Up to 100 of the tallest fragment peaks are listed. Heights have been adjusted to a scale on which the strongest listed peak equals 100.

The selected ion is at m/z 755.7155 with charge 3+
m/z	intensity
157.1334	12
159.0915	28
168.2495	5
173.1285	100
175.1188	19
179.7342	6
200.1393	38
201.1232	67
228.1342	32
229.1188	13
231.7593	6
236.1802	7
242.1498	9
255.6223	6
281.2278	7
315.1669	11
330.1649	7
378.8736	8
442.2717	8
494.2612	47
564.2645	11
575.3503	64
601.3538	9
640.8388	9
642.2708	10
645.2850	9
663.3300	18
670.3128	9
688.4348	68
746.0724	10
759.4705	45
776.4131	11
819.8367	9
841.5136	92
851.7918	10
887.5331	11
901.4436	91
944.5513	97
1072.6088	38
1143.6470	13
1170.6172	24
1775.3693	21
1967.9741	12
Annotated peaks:
y1	175.1188
y5	575.3503
y6	688.4348
y7	759.4705
y8	887.5331
y9	944.5513
y10	1072.6088
y11	1143.6470
b2	201.1232
b3	330.1649
b6	670.3128
a2	173.1285
immonium W	159.0915
Shortlist:
1) SLEPGWYSAMAQGQAISTLVR [0.99]
PTMs: none
Molecular formula: C100H157N27O31S
Theoretical neutral mass: 2264.1260 Da
Backbone bonds with an ion: 11 of 20
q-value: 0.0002
Protein's organism: Mus musculus
Observed mass: 2264.125 Da

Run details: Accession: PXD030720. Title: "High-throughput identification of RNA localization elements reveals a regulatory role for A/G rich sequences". The sample derives from Mus musculus. Conditions of this sample: material: RNA pull-down eluate from differentiated neuronal cell lysate; extract: desthiobiotinylated RNA affinity purification. Digestion enzyme: trypsin. Data acquired on Q Exactive HF. Processing: isotope clusters collapsed and converted to charge 1; other peaks left as measured.